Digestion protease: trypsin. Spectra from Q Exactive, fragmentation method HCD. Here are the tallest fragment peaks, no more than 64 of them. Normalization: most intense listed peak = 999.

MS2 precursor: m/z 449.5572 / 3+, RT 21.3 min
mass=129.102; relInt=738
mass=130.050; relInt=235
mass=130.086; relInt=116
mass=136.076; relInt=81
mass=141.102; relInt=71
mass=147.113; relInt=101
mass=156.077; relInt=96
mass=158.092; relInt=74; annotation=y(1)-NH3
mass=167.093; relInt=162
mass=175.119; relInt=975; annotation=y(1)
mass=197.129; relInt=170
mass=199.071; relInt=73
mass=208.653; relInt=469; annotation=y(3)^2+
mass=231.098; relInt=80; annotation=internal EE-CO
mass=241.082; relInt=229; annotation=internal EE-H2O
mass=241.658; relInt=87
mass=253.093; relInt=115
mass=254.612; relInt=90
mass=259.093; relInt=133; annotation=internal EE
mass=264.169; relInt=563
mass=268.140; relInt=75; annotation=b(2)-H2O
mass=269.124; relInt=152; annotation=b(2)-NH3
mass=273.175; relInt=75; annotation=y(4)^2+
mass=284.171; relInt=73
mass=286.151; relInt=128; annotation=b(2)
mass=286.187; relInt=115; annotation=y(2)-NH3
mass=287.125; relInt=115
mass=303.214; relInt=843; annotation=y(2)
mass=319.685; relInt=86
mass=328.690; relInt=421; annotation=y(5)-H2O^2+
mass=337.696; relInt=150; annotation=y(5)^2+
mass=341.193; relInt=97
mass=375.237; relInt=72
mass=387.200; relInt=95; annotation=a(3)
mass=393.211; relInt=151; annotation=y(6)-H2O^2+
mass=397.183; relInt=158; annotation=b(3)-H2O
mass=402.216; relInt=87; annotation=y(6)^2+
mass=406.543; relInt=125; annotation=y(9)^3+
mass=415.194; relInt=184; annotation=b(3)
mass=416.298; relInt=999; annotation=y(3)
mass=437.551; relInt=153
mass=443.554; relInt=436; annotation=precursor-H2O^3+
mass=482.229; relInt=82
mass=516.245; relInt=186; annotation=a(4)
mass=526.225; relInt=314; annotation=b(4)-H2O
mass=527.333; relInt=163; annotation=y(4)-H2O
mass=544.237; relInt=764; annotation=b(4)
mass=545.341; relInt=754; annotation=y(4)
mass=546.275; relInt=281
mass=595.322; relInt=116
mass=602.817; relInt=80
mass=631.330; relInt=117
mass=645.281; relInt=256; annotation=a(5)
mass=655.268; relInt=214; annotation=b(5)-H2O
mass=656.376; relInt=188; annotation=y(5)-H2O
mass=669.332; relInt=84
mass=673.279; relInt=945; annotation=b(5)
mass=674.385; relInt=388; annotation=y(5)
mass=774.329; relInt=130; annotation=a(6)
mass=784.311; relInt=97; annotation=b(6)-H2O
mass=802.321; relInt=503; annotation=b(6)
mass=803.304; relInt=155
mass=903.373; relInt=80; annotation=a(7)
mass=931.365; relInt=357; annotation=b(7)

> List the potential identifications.
EREEEEQ[+0.9840]LKR (confident)